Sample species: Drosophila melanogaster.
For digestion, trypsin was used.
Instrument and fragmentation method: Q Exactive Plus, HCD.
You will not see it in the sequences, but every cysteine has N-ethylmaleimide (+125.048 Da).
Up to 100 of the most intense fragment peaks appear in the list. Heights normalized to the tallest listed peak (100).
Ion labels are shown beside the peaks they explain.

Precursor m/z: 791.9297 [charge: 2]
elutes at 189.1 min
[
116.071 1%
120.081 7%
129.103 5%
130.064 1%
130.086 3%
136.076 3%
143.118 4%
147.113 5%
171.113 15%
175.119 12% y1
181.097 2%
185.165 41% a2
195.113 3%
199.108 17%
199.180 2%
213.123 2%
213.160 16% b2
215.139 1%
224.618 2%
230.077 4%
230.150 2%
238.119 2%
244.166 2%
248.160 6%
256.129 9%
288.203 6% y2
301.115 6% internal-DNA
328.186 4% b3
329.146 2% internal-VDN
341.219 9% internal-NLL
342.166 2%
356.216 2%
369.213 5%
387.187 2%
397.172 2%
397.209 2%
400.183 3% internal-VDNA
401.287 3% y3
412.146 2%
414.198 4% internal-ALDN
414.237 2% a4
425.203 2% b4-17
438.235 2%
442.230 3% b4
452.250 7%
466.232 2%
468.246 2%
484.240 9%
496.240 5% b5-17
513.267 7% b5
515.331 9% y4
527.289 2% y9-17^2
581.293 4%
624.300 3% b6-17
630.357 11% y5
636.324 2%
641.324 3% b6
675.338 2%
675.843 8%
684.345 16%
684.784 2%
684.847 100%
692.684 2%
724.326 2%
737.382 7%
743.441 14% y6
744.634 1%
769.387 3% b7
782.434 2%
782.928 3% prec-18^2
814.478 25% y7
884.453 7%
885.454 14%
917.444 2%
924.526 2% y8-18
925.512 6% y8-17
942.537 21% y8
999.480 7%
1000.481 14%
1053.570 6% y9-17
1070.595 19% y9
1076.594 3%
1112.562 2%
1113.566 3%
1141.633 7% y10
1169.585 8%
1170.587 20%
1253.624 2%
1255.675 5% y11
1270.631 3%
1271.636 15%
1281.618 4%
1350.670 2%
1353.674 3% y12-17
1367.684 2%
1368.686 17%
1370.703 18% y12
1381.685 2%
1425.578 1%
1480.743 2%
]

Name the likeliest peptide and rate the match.
LVDNAQQALDNLLR, 0.99
Likely interfering peptide: LVPTGLDFGVEGFTK [z=2] - 147.113 -> y1, 248.160 -> y2, 452.250 -> y4, 581.293 -> y5, 737.382 -> y7, 884.453 -> y8, 999.480 -> y9, 1112.562 -> y10, 1169.585 -> y11, 1270.631 -> y12, 1367.684 -> y13